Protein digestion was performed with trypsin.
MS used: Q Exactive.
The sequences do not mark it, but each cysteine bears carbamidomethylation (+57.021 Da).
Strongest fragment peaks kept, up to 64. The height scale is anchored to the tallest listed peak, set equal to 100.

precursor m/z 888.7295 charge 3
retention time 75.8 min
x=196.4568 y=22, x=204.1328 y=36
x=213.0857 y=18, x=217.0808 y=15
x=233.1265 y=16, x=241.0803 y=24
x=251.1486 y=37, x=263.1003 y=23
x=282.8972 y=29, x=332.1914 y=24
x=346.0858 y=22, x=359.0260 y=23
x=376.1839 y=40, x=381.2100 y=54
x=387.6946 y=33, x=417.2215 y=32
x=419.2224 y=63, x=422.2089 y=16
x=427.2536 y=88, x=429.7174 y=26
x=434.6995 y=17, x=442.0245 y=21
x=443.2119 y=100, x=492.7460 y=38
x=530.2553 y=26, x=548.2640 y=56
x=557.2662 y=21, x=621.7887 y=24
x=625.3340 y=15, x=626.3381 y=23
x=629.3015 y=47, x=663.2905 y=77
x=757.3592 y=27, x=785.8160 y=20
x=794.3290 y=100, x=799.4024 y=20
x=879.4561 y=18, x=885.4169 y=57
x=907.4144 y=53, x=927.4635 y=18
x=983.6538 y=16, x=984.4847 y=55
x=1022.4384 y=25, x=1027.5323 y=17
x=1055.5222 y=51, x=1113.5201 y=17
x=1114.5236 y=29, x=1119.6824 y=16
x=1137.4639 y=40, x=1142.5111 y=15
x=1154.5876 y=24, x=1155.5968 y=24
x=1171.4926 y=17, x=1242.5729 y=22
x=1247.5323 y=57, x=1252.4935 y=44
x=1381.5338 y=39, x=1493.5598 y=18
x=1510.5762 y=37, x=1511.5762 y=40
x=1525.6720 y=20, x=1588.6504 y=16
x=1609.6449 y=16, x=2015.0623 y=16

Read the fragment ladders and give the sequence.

From precursor m/z 888.7295 and charge 3+, the neutral mass comes to 2663.167 Da.

Reading from the C-terminal end, the y series starts at water plus a proton (19.018):
y2 204.1328: +185.1150 = tentatively G + K, order unknown
y3 332.1914: +128.0586 = Q
y4 419.2224: +87.0310 = S
y5 548.2640: +129.0416 = E
y6 663.2905: +115.0265 = D
y7 794.3290: +131.0385 = M
y8 907.4144: +113.0854 = L/I
y9 1022.4384: +115.0240 = D
y10 1137.4639: +115.0255 = D
y11 1252.4935: +115.0296 = D
y12 1381.5338: +129.0403 = E
y13 1510.5762: +129.0424 = E
y14 1609.6449: +99.0687 = V
Final y -> MH+: 1054.53 = an unread stretch

b ladder, read from the N-terminal end, beginning with a proton (1.007):
b ion 799.4024: +798.3951 = an unread stretch
b ion 927.4635: +128.0611 = Q
b ion 1055.5222: +128.0587 = Q
b ion 1154.5876: +99.0654 = V

Partial sequence: (798.3951 Da)QQVEEDDDLMDESQ(185.1150 Da). Each L may be isoleucine.

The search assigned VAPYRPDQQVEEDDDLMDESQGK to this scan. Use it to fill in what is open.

VAPYRPD accounts for the 798.3951 gap (calc. 798.402).
GK accounts for the 185.1150 gap (calc. 185.116).
Whole peptide: calculated 2663.166 Da, measured 2663.167.

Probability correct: 99%
Annotated peaks: y2 = 204.1328; y3 = 332.1914; internal DDD = 346.0858; internal PYR = 417.2215; y4 = 419.2224; y5-H2O = 530.2553; y5 = 548.2640; internal PYRPD = 629.3015; y6 = 663.2905; internal PYRPDQ = 757.3592; y7 = 794.3290; b7 = 799.4024; y8 = 907.4144; b8 = 927.4635; y9 = 1022.4384; a9 = 1027.5323; b9 = 1055.5222; y10 = 1137.4639; b10 = 1154.5876; b10 isotope = 1155.5968; y21++ = 1247.5323; y11 = 1252.4935; y12 = 1381.5338; y13-NH3 = 1493.5598; y13 = 1510.5762; y13 isotope = 1511.5762; y14 = 1609.6449